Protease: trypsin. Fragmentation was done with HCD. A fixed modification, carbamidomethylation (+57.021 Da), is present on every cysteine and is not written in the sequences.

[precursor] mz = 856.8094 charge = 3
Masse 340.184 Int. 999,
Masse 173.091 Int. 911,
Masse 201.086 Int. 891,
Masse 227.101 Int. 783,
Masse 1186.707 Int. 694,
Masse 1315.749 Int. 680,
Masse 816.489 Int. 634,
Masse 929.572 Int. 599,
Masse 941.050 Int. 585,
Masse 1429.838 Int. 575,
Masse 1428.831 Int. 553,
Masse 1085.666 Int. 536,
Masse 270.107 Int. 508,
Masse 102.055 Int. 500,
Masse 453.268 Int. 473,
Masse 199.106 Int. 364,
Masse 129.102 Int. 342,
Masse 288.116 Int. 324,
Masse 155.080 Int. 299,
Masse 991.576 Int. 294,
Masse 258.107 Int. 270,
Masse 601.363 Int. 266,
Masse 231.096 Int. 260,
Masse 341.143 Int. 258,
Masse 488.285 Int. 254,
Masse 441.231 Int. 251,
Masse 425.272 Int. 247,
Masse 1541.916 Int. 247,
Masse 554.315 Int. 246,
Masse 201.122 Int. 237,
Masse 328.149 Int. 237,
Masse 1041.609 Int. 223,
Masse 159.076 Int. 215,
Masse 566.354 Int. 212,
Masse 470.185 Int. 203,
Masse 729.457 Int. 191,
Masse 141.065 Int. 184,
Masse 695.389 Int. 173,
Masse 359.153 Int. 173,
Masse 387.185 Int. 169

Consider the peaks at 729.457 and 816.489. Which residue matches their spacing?
Subtraction gives 87.032, which matches the residue mass of serine (S) (87.032).

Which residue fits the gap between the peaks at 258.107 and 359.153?
Subtraction gives 101.046, which matches the residue mass of threonine (T) (101.048).

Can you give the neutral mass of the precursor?
Computed: 2567.406 Da. Method: (m/z − 1.00728) × 3.

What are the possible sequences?
1) AEGTEVTPELLLETGVISKLNAGVK 0.99

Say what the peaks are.
601.363 y(6); 729.457 y(7); 816.489 y(8); 929.572 y(9); 1085.666 y(11); 1186.707 y(12); 1315.749 y(13); 1428.831 y(14); 1541.916 y(15); 941.050 y(18)^2; 991.576 y(19)^2; 201.086 b(2); 258.107 b(3); 359.153 b(4); 129.102 y(1)-18; 341.143 b(4)-18; 470.185 b(5)-18; 173.091 a(2); 141.065 GT-18 internal; 159.076 GT internal; 199.106 TP internal; 201.122 VT internal; 227.101 PE internal; 231.096 TE internal; 270.107 EGT-18 internal; 288.116 EGT internal; 328.149 TPE internal; 340.184 PEL internal; 387.185 GTEV internal; 441.231 TPEL internal; 453.268 PELL internal; 566.354 PELLL internal; 695.389 PELLLE internal; 102.055 Imm-E; 1429.838 y(14) iso1

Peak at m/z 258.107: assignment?
Assignment for m/z 258.107: b(3), i.e. the first 3 residues (AEG), charge 1+.